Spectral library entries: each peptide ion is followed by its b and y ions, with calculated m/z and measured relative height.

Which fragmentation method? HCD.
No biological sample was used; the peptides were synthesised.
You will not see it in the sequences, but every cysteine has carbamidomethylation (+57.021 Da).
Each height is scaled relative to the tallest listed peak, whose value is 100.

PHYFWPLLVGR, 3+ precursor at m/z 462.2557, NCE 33
#1 175.119,16 y(1)
#2 222.650,2 y(4)^2
#3 232.140,14 y(2)
#4 235.119,41 b(2)
#5 327.719,13 y(6)^2
#6 331.209,43 y(3)
#7 366.169,11 b(5)^2
#8 398.182,17 b(3)
#9 414.695,10 b(6)^2
#10 444.293,100 y(4)
#11 545.251,20 b(4)
#12 557.377,42 y(5)
#13 654.430,43 y(6)
#14 731.330,32 b(5)
#15 828.383,2 b(6)
#16 941.467,4 b(7)

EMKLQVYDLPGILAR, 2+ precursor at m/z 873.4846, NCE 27
#1 175.119,10 y(1)
#2 246.156,6 y(2)
#3 261.090,2 b(2)
#4 359.240,12 y(3)
#5 389.185,16 b(3)
#6 502.269,38 b(4)
#7 626.398,58 y(6)
#8 630.328,24 b(5)
#9 694.368,2 b(12)^2
#10 729.396,30 b(6)
#11 739.482,44 y(7)
#12 743.443,50 y(13)^2
#13 808.963,20 y(14)^2
#14 854.509,34 y(8)
#15 892.460,6 b(7)
#16 1007.487,16 b(8)
#17 1017.573,100 y(9)
#18 1116.641,61 y(10)
#19 1120.571,12 b(9)
#20 1244.700,58 y(11)
#21 1357.784,34 y(12)

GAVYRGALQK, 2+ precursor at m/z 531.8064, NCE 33
#1 129.066,13 b(2)
#2 147.113,58 y(1)
#3 228.134,13 b(3)
#4 275.171,16 y(2)
#5 338.182,5 b(7)^2
#6 388.255,7 y(3)
#7 391.198,1 b(4)
#8 394.724,7 b(8)^2
#9 418.243,8 y(7)^2
#10 458.754,2 b(9)^2
#11 467.777,18 y(8)^2
#12 503.296,8 y(9)^2
#13 516.314,7 y(5)
#14 547.299,14 b(5)
#15 604.320,4 b(6)
#16 672.415,6 y(6)
#17 675.357,41 b(7)
#18 788.441,100 b(8)
#19 835.478,22 y(7)
#20 916.500,56 b(9)

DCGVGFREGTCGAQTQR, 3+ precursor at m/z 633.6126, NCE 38
#1 175.119,22 y(1)
#2 276.065,25 b(2)
#3 303.178,6 y(2)
#4 333.086,25 b(3)
#5 404.225,9 y(3)
#6 532.284,11 y(4)
#7 603.321,6 y(5)
#8 632.297,6 y(11)^2
#9 660.342,21 y(6)
#10 705.831,10 y(12)^2
#11 734.341,100 y(13)^2
#12 783.876,20 y(14)^2
#13 812.386,88 y(15)^2
#14 820.373,13 y(7)
#15 892.402,1 y(16)^2
#16 921.421,6 y(8)
#17 978.442,16 y(9)
#18 1107.485,13 y(10)

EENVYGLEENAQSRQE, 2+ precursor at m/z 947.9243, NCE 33
#1 259.092,35 b(2)
#2 276.119,3 y(2)
#3 373.135,82 b(3)
#4 432.220,12 y(3)
#5 472.204,26 b(4)
#6 519.252,29 y(4)
#7 635.267,3 b(5)
#8 647.311,18 y(5)
#9 692.289,3 b(6)
#10 712.326,1 y(12)^2
#11 718.348,17 y(6)
#12 805.373,3 b(7)
#13 832.391,29 y(7)
#14 961.433,36 y(8)
#15 1090.476,53 y(9)
#16 1203.560,19 y(10)
#17 1260.582,100 y(11)
#18 1423.645,79 y(12)
#19 1522.713,7 y(13)
#20 1619.730,1 b(14)
#21 1636.756,3 y(14)

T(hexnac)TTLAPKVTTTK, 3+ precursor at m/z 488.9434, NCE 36
#1 147.113,17 y(1)
#2 175.108,28 y(3)^2
#3 248.160,12 y(2)
#4 349.208,8 y(3)
#5 387.740,17 y(7)^2
#6 423.258,11 y(8)^2
#7 450.256,21 y(4)
#8 479.800,6 y(9)^2
#9 530.324,19 y(10)^2
#10 549.324,18 y(5)
#11 580.848,9 y(11)^2
#12 677.419,8 y(6)
#13 774.472,100 y(7)
#14 845.509,50 y(8)
#15 958.593,18 y(9)
#16 1059.641,20 y(10)

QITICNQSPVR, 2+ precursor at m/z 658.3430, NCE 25
#1 175.119,9 y(1)
#2 242.150,33 b(2)
#3 274.187,1 y(2)
#4 343.198,12 b(3)
#5 371.240,22 y(3)
#6 430.706,11 y(7)^2
#7 456.282,5 b(4)
#8 458.272,27 y(4)
#9 487.248,9 y(8)^2
#10 537.772,15 y(9)^2
#11 586.331,10 y(5)
#12 594.314,3 y(10)^2
#13 700.374,31 y(6)
#14 730.355,1 b(6)
#15 858.414,2 b(7)
#16 860.404,100 y(7)
#17 945.446,1 b(8)
#18 973.488,27 y(8)
#19 1074.536,91 y(9)
#20 1187.620,1 y(10)

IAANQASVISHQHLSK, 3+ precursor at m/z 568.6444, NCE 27
#1 147.113,1 y(1)
#2 185.128,24 b(2)
#3 234.145,4 y(2)
#4 256.166,4 b(3)
#5 347.229,1 y(3)
#6 418.722,1 y(7)^2
#7 475.264,3 y(8)^2
#8 484.288,3 y(4)
#9 498.267,1 b(5)
#10 568.315,26 y(10)^2
#11 569.304,3 b(6)
#12 603.833,18 y(11)^2
#13 667.862,11 y(12)^2
#14 679.352,2 b(13)^2
#15 724.884,25 y(13)^2
#16 749.405,3 y(6)
#17 760.402,100 y(14)^2
#18 795.921,68 y(15)^2
#19 836.437,8 y(7)
#20 949.521,6 y(8)
#21 1048.590,2 y(9)
#22 1135.622,5 y(10)
#23 1206.659,2 y(11)

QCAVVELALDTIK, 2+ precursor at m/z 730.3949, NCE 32
#1 147.113,13 y(1)
#2 260.197,8 y(2)
#3 289.096,25 b(2)
#4 360.134,25 b(3)
#5 361.245,19 y(3)
#6 459.202,9 b(4)
#7 476.271,17 y(4)
#8 558.270,3 b(5)
#9 589.356,15 y(5)
#10 660.393,23 y(6)
#11 687.313,1 b(6)
#12 773.477,23 y(7)
#13 871.434,1 b(8)
#14 902.519,40 y(8)
#15 1001.588,56 y(9)
#16 1100.656,16 y(10)
#17 1171.693,18 y(11)
#18 1200.593,100 b(11)
#19 1313.677,5 b(12)
#20 1331.724,2 y(12)